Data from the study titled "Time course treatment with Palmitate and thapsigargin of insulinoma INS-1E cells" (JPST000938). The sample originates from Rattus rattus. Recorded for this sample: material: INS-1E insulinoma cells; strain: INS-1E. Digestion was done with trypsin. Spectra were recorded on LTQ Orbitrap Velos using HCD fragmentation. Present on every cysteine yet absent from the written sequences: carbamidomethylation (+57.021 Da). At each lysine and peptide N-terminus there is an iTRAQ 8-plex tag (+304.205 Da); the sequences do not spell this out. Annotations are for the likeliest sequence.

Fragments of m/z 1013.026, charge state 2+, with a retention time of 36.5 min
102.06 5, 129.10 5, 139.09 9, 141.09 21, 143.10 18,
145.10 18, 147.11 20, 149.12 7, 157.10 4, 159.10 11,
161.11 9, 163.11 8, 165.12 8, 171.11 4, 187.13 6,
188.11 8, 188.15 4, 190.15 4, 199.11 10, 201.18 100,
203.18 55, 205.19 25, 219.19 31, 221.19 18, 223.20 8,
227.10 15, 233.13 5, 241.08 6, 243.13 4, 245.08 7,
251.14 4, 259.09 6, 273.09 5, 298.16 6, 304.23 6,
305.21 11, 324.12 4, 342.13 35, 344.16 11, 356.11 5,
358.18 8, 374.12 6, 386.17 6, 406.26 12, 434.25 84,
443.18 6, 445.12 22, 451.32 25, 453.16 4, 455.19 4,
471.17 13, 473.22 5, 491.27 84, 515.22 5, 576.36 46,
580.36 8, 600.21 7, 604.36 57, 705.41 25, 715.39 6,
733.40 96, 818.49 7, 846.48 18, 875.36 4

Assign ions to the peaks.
[(451.32, "y1"), (580.36, "y2"), (434.25, "b1"), (491.27, "b2"), (604.36, "b3"), (733.40, "b4"), (846.48, "b5"), (715.39, "b4-H2O"), (406.26, "a1"), (576.36, "a3"), (705.41, "a4"), (818.49, "a5"), (324.12, "internal PED-H2O"), (342.13, "internal PED"), (356.11, "internal EDE-H2O"), (374.12, "internal EDE"), (471.17, "internal PEDE"), (600.21, "internal PEDEE"), (102.06, "E immonium"), (305.21, "whole tag")]

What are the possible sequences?
EGLELPEDEEEK, 99%

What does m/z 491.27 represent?
m/z 491.27 is assigned as b2, that is, the first 2 residues (EG), charge 1+.

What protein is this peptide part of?
Heat shock protein HSP 90-alpha (Hsp90aa1, P82995, Rattus norvegicus), residues 548 to 559; it is shared, with other genes numbering 7.

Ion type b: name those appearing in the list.
b1, b2, b3, b4 and b5.